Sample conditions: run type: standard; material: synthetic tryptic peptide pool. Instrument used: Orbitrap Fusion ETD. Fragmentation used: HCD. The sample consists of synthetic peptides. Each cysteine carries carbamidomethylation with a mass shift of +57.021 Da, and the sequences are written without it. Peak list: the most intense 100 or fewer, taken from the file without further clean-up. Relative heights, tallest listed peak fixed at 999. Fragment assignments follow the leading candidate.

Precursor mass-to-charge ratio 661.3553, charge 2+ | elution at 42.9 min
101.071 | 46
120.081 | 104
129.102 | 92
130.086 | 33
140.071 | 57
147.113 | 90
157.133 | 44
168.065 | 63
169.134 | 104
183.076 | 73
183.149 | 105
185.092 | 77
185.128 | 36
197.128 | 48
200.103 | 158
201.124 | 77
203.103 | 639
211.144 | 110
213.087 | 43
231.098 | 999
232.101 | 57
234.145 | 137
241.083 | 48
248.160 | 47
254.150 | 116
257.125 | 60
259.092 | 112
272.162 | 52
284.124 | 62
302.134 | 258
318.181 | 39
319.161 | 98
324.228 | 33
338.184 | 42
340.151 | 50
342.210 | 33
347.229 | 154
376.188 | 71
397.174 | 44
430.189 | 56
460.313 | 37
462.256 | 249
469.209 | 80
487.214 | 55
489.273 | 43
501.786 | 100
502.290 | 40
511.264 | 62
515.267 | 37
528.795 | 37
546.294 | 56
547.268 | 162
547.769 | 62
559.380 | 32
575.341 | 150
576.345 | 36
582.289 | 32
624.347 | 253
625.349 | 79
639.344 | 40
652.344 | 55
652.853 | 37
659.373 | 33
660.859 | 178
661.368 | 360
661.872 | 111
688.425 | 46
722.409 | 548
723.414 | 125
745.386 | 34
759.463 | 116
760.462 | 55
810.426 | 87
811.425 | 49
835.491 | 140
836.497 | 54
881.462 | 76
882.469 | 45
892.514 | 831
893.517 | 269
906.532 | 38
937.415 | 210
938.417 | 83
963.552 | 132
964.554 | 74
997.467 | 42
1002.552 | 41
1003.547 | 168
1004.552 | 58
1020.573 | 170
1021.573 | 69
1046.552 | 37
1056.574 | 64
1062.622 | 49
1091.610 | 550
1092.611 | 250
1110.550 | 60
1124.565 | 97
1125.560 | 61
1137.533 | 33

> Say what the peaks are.
147.113 y1 +K, 234.145 y2 +S, 347.229 y3 +L, 462.256 y4 +D, 575.341 y5 +I, 722.409 y6 +F, 835.491 y7 +I, 892.514 y8 +G, 1020.573 y9 +Q, 1091.610 y10 +A, 231.098 b2 +TE, 302.134 b3 +A, 430.189 b4 +Q, 487.214 b5 +G, 129.102 y1-H2O, 130.086 y1-NH3, 1003.547 y9-NH3, 501.786 y9-H2O²⁺, 213.087 b2-H2O, 284.124 b3-H2O, 469.209 b5-H2O, 582.289 b6-H2O, 203.103 a2, 652.344 precursor-H2O²⁺, 200.103 internal AQ, 201.124 internal LS, 257.125 internal AQG, 318.181 internal GIF, 376.188 internal FID, 489.273 internal IFID, 101.071 immonium Q, 120.081 immonium F, 232.101 b2+i, 502.290 y9-H2O²⁺+i, 576.345 y5+i, 652.853 precursor-H2O²⁺+i, 723.414 y6+i, 836.497 y7+i, 893.517 y8+i, 1004.552 y9-NH3+i, 1021.573 y9+i, 1092.611 y10+i

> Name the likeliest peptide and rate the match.
- TEAQGIFIDLSK, almost certain, 99%

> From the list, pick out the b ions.
b2, b3, b4 and b5.